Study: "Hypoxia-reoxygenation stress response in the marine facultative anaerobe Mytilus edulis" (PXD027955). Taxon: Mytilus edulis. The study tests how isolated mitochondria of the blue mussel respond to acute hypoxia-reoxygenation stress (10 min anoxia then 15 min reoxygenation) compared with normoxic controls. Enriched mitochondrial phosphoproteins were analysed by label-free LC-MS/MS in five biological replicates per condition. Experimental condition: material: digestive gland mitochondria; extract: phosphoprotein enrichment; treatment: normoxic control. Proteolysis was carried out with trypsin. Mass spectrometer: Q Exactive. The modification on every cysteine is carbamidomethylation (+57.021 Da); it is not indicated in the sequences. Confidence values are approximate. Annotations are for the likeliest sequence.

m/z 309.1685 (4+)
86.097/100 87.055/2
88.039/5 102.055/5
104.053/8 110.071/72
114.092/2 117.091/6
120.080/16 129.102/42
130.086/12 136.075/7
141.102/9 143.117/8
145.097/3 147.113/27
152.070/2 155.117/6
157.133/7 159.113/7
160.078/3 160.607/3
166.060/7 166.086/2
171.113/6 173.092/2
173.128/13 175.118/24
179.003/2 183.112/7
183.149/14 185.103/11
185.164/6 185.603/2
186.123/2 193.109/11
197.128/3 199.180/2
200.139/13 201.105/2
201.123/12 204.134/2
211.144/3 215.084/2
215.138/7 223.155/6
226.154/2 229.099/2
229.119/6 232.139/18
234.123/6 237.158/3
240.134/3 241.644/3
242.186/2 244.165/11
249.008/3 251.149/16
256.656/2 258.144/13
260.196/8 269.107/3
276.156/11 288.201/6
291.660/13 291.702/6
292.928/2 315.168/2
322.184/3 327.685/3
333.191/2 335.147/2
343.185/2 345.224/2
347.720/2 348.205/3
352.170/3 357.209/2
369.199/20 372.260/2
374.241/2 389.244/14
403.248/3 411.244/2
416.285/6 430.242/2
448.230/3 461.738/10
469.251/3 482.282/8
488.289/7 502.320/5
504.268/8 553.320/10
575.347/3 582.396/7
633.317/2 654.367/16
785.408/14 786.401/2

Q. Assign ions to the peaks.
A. 175.118 -> y1, 232.139 -> y2, 369.199 -> y3, 185.103 -> y3²⁺, 482.282 -> y4, 241.644 -> y4²⁺, 553.320 -> y5, 654.367 -> y6, 327.685 -> y6²⁺, 785.408 -> y7, 461.738 -> y8²⁺, 352.170 -> y3-NH3, 171.113 -> a2, 322.184 -> ALH internal, 348.205 -> PLH internal, 86.097 -> imm L/I, 104.053 -> imm M, 110.071 -> imm H, 185.603 -> y3²⁺ M+1

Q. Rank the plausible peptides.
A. TPLHMTALHGR (confidence 99%)

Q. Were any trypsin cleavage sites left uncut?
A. No missed cleavages.

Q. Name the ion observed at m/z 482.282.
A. Assignment for m/z 482.282: y4, i.e. the last 4 residues (LHGR), charge 1+.

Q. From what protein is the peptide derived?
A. ANKRD28 (MEDL_63592, A0A8S3V2N4), residues 297 to 307.

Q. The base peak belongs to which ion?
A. m/z 86.097 is due to imm L/I, that is, the immonium ion of leucine or isoleucine.